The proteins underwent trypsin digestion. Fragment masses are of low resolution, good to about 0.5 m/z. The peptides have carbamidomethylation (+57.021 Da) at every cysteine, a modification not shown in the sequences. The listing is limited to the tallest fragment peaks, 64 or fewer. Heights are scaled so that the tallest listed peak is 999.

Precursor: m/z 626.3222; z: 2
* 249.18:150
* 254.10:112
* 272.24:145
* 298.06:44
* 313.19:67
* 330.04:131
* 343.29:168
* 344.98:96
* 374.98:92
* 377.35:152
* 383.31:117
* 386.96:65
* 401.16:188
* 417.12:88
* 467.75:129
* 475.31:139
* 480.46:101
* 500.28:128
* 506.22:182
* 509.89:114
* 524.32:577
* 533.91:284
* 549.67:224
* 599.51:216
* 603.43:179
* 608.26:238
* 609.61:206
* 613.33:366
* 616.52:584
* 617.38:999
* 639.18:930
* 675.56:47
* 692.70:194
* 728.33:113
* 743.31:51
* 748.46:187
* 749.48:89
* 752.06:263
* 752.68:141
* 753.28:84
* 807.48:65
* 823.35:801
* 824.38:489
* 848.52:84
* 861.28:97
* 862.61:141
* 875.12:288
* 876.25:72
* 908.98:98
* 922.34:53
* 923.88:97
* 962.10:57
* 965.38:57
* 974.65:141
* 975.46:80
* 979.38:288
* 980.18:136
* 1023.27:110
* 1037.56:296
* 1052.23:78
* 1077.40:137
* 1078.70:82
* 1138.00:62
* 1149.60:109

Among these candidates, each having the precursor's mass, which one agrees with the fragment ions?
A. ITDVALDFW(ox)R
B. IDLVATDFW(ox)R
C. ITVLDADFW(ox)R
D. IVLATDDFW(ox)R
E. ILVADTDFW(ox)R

A, peptide ITDVALDFW(ox)R. Matched b and y ions: 13 for A, 8 for B, 8 for C, 7 for D and 7 for E.

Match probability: 90%
Annotation: b3-17 313.19 | b3 330.04 | a4 401.16 | b5 500.28 | y3-18 506.22 | y3 524.32 | b6 613.33 | precursor-18^2 617.38 | y4 639.18 | b7 728.33 | y6 823.35 | y6 13C 824.38 | y7 922.34 | y8 1037.56 | b9 1077.40